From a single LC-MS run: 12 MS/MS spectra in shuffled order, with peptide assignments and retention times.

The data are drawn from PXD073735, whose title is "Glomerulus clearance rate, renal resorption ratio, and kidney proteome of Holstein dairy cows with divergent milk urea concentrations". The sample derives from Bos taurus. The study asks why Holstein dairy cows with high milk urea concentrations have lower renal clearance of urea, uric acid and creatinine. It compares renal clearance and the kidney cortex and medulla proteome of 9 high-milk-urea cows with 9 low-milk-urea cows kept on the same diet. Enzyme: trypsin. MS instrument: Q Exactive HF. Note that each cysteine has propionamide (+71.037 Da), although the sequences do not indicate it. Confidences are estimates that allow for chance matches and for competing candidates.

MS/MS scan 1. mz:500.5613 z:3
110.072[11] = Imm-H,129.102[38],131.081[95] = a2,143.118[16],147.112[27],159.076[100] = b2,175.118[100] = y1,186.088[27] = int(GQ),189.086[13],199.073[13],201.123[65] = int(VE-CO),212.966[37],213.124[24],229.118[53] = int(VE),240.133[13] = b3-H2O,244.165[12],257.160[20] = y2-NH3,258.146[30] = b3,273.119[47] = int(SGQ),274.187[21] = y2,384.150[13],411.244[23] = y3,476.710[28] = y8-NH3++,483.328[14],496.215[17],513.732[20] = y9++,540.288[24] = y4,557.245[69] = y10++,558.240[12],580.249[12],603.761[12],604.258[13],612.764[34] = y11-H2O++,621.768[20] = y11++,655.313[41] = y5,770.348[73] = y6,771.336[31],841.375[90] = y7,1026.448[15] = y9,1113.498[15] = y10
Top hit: SAVESGQADDEHVR, 99%
Eluted at 14.5 min

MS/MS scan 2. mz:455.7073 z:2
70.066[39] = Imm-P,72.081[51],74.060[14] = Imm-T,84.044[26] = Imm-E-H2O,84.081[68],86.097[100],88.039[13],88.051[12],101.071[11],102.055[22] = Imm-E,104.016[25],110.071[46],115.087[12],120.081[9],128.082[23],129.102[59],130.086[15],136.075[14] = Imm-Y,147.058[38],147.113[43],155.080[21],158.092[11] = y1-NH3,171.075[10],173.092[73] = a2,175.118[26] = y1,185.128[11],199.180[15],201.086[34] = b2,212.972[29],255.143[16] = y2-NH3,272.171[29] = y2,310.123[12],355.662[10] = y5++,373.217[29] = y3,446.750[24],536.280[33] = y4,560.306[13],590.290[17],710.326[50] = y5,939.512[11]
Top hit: AECYTPR, 99%
Eluted at 16.0 min

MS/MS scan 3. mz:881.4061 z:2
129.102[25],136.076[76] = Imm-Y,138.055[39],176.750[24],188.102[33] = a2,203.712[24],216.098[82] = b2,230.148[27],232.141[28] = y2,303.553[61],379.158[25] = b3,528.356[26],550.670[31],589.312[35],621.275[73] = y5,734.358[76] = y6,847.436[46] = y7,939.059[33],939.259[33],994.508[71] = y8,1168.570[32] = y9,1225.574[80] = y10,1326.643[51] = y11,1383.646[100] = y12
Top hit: NTYGTGCFLLCNTGR, 99%
Eluted at 56.5 min

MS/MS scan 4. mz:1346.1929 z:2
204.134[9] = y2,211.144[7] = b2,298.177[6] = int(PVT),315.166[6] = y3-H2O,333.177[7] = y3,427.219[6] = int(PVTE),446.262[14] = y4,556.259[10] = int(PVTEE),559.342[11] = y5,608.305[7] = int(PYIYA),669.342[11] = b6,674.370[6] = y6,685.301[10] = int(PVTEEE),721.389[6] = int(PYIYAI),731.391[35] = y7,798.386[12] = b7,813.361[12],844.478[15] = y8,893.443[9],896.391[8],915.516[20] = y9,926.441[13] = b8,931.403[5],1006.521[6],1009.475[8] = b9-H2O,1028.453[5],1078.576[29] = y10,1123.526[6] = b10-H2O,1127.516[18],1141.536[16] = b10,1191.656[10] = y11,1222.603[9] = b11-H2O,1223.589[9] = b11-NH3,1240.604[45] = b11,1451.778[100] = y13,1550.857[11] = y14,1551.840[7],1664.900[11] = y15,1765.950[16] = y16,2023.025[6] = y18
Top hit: IPVTEEEQTNVPYIYAIGDILEGK, 98%
Eluted at 83.4 min

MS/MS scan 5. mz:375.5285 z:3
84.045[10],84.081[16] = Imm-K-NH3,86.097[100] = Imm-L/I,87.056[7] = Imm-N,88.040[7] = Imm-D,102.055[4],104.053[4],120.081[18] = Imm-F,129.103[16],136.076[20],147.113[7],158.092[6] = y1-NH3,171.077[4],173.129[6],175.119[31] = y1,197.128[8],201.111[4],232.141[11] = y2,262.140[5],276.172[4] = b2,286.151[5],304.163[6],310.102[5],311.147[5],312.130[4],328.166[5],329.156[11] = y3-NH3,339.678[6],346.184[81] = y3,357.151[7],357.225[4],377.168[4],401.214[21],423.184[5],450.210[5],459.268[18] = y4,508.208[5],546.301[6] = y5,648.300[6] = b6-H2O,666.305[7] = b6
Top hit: FKTDSSINGR, 98%
Eluted at 17.7 min

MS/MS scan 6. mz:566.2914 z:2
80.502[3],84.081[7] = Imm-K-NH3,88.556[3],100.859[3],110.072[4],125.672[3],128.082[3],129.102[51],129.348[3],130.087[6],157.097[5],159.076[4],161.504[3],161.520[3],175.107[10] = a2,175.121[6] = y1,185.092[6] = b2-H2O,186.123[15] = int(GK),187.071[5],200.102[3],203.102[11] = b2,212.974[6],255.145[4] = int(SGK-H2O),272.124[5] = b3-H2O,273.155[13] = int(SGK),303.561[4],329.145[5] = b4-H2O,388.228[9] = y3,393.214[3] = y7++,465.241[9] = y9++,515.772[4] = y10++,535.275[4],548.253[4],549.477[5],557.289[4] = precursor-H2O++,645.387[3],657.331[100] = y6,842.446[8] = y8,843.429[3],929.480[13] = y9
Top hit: TTSGKPGDNVR, 99%
Eluted at 8.4 min

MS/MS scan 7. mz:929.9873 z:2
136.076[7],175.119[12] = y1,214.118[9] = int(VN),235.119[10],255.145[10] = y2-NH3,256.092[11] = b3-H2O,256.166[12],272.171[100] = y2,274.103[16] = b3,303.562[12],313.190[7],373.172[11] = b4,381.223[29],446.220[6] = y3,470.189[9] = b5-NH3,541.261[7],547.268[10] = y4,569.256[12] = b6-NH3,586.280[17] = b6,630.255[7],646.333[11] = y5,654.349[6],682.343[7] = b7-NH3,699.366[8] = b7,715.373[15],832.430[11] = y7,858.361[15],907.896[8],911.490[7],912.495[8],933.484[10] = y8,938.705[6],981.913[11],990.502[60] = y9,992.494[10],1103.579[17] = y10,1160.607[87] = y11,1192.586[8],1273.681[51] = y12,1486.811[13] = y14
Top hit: GSEVNVIGIGTSVVTCPR, 99%
Eluted at 66.0 min

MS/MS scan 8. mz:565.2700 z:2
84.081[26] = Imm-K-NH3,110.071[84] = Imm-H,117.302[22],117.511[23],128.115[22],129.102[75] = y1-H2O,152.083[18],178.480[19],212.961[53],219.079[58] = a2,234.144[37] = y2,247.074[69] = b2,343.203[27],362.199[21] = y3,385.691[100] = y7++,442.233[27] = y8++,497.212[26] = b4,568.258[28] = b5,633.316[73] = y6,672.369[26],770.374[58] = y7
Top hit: DMLHAEAQSK, 99%
Eluted at 22.1 min

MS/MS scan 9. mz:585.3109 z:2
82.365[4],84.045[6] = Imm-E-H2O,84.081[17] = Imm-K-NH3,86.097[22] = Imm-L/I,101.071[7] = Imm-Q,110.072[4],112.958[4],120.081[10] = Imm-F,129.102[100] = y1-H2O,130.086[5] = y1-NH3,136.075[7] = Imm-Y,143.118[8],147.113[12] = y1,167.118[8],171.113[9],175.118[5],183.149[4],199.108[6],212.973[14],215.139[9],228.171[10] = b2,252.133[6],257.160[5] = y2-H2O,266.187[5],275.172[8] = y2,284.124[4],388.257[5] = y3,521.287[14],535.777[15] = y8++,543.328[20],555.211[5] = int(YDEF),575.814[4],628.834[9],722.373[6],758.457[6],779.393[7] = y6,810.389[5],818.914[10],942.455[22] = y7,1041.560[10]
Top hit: VKYDEFIQK, 99%
Eluted at 37.1 min

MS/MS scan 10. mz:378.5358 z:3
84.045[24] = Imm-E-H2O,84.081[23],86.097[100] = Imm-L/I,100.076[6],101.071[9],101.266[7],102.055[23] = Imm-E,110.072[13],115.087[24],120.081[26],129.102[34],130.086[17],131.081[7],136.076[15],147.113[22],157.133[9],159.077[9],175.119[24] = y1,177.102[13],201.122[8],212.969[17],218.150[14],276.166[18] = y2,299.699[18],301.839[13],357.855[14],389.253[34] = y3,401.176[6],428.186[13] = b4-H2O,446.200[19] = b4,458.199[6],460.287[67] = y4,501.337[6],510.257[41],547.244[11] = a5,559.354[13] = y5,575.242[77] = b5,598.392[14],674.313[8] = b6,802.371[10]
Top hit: RDSSEVALTR, 99%
Eluted at 18.8 min

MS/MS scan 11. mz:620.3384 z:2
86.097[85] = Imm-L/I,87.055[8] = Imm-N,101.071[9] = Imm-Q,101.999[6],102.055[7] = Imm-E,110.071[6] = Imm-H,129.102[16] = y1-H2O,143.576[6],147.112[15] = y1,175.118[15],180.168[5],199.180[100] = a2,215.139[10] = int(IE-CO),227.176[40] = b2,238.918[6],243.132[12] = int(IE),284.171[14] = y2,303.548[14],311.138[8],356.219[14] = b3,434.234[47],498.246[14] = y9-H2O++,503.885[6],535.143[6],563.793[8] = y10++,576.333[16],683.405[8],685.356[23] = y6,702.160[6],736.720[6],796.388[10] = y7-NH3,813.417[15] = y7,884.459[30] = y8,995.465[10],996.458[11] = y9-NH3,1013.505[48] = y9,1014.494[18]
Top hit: LIEAQSNSLHK, 99%
Eluted at 22.1 min

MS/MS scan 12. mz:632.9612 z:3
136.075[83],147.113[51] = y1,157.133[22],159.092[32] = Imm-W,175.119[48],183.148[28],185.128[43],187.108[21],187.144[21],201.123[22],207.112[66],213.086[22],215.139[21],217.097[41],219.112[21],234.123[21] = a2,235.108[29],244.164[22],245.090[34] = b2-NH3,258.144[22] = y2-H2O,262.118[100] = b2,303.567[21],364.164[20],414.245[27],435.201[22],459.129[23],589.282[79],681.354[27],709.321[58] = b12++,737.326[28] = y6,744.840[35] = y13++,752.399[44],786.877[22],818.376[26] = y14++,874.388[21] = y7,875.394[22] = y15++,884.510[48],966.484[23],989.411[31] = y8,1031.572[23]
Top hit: FNFATDVIDHWAGM(ox)EK, 90%
Eluted at 79.6 min